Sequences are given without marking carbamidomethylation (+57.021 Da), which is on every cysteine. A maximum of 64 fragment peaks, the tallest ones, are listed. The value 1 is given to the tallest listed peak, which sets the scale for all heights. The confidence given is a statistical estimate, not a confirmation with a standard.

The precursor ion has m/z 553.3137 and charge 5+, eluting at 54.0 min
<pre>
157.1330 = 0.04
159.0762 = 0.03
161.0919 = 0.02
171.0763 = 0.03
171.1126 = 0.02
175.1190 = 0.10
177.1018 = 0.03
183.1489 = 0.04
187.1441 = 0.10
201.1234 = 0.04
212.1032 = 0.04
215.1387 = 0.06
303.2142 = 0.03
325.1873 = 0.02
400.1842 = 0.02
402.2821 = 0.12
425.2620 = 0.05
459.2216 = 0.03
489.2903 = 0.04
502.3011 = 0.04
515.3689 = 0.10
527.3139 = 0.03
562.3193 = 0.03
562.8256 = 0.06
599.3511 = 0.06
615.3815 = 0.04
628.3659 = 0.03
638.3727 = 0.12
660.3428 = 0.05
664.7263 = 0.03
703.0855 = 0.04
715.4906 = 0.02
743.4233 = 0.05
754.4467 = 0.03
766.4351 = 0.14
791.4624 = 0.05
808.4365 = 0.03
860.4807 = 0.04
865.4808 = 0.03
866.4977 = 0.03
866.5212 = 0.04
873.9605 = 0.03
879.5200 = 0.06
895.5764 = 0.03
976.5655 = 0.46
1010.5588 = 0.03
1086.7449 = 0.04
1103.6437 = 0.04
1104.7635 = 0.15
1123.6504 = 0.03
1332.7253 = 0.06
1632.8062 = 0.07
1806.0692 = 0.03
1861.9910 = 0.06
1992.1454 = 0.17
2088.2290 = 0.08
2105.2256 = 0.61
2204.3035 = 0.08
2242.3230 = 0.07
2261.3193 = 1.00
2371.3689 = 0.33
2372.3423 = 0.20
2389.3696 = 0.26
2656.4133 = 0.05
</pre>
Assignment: ASNTQGVLGEQGRRIHELTSLIVKR, probability 0.99
Modified residues: none; Theoretical neutral mass: 2761.5311 Da; Matched intensity: 59%; Bond coverage: 12 of 24; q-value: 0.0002; Protein: Small ribosomal subunit protein uS3 (RPS3, A0A1D8PSV5); Residues: 53-77; Measured neutral mass: 2761.532 Da; Order not shown by the fragments: A1-S2, N3-T4, G9-E10, Q11-T19, S20-L21
Ion assignments: y20 at 2261.3193; y18 at 2105.2256; y21-H2O at 2371.3689; y21 at 2389.3696; y21-NH3 at 2372.3423; y17 at 1992.1454; y3 at 402.2821; internal LT-CO at 187.1441; y4 at 515.3689; y1 at 175.1190; y18-NH3 at 2088.2290; y19 at 2204.3035; internal LT at 215.1387; internal SL at 201.1234; y15 at 1806.0692; y20 3+ at 754.4467; y17 3+ at 664.7263; y2 at 303.2142; b2 at 159.0762; y6 at 715.4906; internal LG at 171.1126
Likely co-fragmented peptide: STQTIFPLQNVHIR/3 at m/z 551.97, with y3 at 425.2620; y5 at 638.3727; y6 at 766.4351; y7 at 879.5200; y8 at 976.5655

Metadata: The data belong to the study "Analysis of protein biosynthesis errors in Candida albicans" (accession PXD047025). Sample from Candida albicans. Experimental condition: strain: T0; genotype: wild type; material: cells; medium: YPD; time: exponential phase (OD 1.0-1.5). The protease here was trypsin. These spectra were measured on Q Exactive.